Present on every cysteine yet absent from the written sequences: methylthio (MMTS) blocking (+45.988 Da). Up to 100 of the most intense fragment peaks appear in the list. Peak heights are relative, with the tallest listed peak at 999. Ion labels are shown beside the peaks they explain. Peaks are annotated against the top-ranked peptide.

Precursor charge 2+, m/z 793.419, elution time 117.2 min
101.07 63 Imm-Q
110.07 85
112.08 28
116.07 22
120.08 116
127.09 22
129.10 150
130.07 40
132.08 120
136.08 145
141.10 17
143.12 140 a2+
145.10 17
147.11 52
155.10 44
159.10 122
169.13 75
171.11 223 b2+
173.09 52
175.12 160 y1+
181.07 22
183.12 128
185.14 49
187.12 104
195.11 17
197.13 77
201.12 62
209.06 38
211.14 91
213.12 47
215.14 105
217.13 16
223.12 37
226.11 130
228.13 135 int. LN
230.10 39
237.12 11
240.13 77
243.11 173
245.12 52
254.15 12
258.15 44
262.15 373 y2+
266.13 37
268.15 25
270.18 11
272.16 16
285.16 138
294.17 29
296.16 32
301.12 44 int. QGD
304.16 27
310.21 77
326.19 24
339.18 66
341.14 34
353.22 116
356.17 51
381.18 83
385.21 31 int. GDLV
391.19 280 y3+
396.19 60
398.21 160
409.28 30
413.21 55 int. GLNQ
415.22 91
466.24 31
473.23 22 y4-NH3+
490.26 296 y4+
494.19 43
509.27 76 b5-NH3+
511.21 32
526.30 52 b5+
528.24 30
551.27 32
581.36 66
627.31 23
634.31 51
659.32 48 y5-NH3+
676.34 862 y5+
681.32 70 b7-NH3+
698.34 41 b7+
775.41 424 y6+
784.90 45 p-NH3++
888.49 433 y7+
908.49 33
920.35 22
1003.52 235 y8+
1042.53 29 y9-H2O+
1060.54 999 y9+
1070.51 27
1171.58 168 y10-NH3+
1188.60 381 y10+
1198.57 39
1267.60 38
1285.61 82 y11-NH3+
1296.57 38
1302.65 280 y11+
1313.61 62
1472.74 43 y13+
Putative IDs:
- LGLNQGDLVWVESR 99%
Chemical formula: C70H112N20O22
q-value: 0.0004
Protein match: Periplasmic nitrate reductase (napA, A8FLJ3)
Organism: Campylobacter jejuni

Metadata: Derived from Campylobacter jejuni subsp. jejuni 81116. Sample conditions: strain: 81116; genome: CP000814; material: cells; extract: periplasmic proteins (osmotic shock, TCA precipitation); medium: BHI with 5% fetal bovine serum; time: 16-18 h; setting: microaerobic, 37 °C. Digestion protease: trypsin. Spectrometer: Q Exactive.